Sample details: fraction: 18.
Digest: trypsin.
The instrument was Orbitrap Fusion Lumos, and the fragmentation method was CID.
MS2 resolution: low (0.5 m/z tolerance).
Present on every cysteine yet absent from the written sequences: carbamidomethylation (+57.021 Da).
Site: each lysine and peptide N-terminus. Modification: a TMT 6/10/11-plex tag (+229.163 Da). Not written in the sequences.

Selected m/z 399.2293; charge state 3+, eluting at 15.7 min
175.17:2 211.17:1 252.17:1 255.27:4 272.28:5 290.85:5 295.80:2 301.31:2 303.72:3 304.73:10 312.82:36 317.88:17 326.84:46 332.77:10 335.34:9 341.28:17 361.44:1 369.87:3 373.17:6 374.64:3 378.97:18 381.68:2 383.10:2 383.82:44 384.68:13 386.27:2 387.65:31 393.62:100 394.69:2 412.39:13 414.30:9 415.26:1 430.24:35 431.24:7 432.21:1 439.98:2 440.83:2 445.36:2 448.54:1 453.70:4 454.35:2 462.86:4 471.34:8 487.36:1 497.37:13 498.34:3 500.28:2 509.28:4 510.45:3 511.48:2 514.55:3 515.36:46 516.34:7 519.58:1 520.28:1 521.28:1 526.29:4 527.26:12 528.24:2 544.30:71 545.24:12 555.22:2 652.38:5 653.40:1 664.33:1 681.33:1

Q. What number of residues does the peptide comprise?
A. The peptide is 9 residues long.

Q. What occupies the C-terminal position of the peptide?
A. Arginine (R).

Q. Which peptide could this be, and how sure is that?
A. ALTHNGTPR
Reliability: very strong, 99%

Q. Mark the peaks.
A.
272.28 → y2
373.17 → y3
430.24 → y4
544.30 → y5
341.28 → y6^2
301.31 → b1
414.30 → b2
515.36 → b3
652.38 → b4
326.84 → b4^2
383.82 → b5^2
412.39 → b6^2
462.86 → b7^2
526.29 → y5-H2O
527.26 → y5-NH3
497.37 → b3-H2O
317.88 → b4-H2O^2
386.27 → a2
393.62 → prec-H2O^3
415.26 → b2 M+1
431.24 → y4 M+1
498.34 → b3-H2O M+1
516.34 → b3 M+1
528.24 → y5-NH3 M+1
545.24 → y5 M+1
653.40 → b4 M+1